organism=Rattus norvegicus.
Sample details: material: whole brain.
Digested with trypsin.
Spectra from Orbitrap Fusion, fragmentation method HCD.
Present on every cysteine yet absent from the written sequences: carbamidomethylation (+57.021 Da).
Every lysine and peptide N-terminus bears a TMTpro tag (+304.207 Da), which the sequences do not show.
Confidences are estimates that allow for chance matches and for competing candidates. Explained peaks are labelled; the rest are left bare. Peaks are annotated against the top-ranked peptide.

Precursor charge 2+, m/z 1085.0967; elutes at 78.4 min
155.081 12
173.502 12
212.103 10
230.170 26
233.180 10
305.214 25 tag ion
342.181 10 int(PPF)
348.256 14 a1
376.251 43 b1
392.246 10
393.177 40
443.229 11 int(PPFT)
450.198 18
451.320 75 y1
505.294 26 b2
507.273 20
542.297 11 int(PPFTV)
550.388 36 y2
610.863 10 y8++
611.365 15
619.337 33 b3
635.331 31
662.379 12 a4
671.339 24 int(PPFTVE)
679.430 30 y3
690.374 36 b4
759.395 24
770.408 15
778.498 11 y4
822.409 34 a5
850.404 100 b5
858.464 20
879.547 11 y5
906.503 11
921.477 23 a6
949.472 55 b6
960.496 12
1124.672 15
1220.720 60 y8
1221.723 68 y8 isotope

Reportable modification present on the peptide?
No modification to report.

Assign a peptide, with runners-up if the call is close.
AENACVPPFTVEVK (0.99)

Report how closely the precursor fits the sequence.
Taking 1085.0971 as the calculated m/z, the error equals -0.4 ppm.

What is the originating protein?
Glycine amidinotransferase, mitochondrial (Gatm, P50442), residues 83 to 96 (not unique: other genes encoding it, 1).

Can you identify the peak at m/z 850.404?
The ion observed at m/z 850.404 is b5. It represents the first 5 residues (AENAC), charge 1+.